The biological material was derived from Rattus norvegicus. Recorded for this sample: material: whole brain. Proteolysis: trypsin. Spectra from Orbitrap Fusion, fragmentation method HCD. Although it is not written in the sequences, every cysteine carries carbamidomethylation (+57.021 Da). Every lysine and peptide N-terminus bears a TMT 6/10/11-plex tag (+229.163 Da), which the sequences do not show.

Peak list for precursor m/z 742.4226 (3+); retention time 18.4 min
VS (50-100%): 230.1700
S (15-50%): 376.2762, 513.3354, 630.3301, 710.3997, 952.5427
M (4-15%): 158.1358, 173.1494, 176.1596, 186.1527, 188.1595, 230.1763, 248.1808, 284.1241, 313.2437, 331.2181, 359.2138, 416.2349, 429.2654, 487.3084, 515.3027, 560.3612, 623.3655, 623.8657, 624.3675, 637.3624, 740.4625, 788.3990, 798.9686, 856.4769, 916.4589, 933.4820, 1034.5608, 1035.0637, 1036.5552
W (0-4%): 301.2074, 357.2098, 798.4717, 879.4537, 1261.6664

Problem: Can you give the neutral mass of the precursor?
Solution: The value is 2224.246 Da, the product of (m/z − 1.00728) and 3.

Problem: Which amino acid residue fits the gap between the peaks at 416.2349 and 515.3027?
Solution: It works out to 99.0678, which fits valine (V) (residue mass 99.0684).

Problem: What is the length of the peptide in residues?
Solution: Its length is 14 residues.

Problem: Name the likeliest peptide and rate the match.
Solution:
  EGVDGTQKPDVQHK	0.99

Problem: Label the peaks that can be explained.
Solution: y1 = 376.28; y2 = 513.34; y4 = 740.46; y6 = 952.54; y10 2+ = 798.47; b1 = 359.21; b2 = 416.23; b3 = 515.30; b4 = 630.33; b6 = 788.40; b7 = 916.46; b8 2+ = 637.36; y3-NH3 = 624.37; a1 = 331.22; a3 = 487.31; intact tag = 230.17; y10 2+ 13C = 798.97

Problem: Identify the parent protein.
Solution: Alpha-1B-glycoprotein (A1bg, Q9EPH1), residues 167 to 180.

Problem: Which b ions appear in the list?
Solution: b1, b2, b3, b4, b6, b7 and b8.

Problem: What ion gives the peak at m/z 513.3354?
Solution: Ion: y2. m/z: 513.3354. Corresponds to the last 2 residues (HK), charge 1+.